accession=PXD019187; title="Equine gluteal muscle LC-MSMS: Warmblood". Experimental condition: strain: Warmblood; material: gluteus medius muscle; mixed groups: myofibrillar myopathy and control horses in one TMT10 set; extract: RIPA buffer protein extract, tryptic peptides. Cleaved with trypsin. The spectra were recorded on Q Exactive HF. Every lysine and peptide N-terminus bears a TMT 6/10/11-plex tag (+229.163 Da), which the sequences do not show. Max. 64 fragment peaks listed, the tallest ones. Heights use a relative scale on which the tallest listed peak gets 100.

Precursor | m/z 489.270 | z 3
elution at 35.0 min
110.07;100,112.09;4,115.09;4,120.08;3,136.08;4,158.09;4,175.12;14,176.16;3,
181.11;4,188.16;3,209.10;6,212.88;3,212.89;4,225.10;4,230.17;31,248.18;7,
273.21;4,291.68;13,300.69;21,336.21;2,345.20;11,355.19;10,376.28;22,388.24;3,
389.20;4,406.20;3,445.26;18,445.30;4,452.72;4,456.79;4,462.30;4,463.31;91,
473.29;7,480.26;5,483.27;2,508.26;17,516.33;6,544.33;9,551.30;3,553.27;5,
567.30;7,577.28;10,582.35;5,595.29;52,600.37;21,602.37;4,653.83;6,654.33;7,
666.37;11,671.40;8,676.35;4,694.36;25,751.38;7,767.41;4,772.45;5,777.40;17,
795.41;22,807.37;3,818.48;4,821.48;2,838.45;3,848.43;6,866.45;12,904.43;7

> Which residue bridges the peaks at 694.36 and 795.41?
gap=101.05; residue=threonine (T); residue mass=101.05

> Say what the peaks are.
110.07 (H immonium) | 136.08 (Y immonium) | 181.11 (int(AH-CO)) | 209.10 (int(AH)) | 225.10 (int(HS)) | 230.17 (tag ion) | 291.68 (y(3)-H2O(2+)) | 300.69 (y(3)(2+)) | 336.21 (y(4)(2+)) | 345.20 (b(1)) | 376.28 (y(1)) | 445.30 (y(2)-H2O) | 463.31 (y(2)) | 480.26 (a(2)) | 483.27 (p-H2O(3+)) | 508.26 (b(2)) | 567.30 (a(3)) | 577.28 (b(3)-H2O) | 582.35 (y(3)-H2O) | 595.29 (b(3)) | 600.37 (y(3)) | 666.37 (a(4)) | 671.40 (y(4)) | 676.35 (b(4)-H2O) | 694.36 (b(4)) | 767.41 (a(5)) | 772.45 (y(5)) | 777.40 (b(5)-H2O) | 795.41 (b(5)) | 838.45 (a(6)) | 848.43 (b(6)-H2O) | 866.45 (b(6))

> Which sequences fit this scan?
DYSVTAHSK - 99%